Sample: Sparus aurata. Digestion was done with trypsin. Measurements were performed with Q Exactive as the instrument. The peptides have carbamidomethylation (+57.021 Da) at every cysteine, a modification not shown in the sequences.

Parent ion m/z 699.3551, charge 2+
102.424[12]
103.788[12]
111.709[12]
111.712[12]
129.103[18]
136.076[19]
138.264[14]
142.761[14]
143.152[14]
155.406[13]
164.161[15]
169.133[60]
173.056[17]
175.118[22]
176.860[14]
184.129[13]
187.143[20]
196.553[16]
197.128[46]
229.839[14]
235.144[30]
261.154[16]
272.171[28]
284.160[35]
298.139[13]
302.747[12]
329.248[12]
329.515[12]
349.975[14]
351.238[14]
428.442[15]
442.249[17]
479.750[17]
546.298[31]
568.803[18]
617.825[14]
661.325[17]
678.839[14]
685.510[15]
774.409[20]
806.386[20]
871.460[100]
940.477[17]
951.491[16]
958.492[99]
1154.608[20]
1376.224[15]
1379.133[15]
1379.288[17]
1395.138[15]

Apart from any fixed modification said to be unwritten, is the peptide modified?
The answer is no.

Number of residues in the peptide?
Residues: 15.

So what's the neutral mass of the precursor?
Applying (m/z − 1.00728) × 2 yields 1396.696 Da.

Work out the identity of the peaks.
| m/z | ion |
|---|---|
| 175.12 | y1 +R |
| 546.30 | y6 |
| 661.33 | y7 +D |
| 774.41 | y8 +I |
| 871.46 | y9 +P |
| 958.49 | y10 +S |
| 479.75 | y10²⁺ |
| 1154.61 | y12 +PV |
| 173.06 | b2 +DG |
| 940.48 | y10-H2O |
| 568.80 | y12-H2O²⁺ |
| 284.16 | int PVS |

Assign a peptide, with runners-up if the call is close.
DGAPVSPIDTAGAAR [99%]

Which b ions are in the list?
b2.

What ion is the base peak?
m/z 871.460: y9, the last 9 residues (PIDTAGAAR), charge 1+.

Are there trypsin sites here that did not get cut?
Count: 0.